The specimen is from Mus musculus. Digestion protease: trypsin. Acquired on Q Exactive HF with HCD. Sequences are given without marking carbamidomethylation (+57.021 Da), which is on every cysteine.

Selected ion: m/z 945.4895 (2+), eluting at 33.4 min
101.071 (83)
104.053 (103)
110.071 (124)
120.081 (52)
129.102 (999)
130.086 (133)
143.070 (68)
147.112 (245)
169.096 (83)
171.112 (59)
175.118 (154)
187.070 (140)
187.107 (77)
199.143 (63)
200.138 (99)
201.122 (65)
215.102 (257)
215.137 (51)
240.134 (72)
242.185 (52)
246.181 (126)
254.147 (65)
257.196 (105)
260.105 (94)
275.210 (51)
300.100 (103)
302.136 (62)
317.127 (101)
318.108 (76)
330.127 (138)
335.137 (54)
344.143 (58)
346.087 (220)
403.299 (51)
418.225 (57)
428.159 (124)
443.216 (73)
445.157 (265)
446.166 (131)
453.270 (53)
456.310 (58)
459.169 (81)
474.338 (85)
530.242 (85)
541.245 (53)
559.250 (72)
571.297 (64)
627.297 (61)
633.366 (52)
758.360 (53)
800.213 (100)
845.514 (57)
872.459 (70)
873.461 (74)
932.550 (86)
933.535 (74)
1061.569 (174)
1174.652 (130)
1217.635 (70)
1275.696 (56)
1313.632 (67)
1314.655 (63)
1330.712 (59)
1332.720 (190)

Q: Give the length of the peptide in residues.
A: Residue count: 17.

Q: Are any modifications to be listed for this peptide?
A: None to report.

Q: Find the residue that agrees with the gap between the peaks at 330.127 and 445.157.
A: Between the peaks lies a gap of 115.030, matching aspartate (D), for which the residue mass is 115.027.

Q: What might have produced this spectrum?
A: VDDDLGTIESLEEAKKK (99%)

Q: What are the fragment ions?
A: 129.102 (y1-H2O) | 445.157 (b4) | 215.102 (b2) | 147.112 (y1) | 346.087 (DDD internal) | 1332.720 (y12) | 1061.569 (y9) | 330.127 (b3) | 130.086 (y1-NH3) | 1174.652 (y10) | 257.196 (y2-H2O) | 932.550 (y8) | 474.338 (y4) | 459.169 (DDDL internal) | 187.107 (a2) | 302.136 (a3) | 344.143 (DDL internal) | 845.514 (y7) | 1275.696 (y11) | 403.299 (y3) | 275.210 (y2)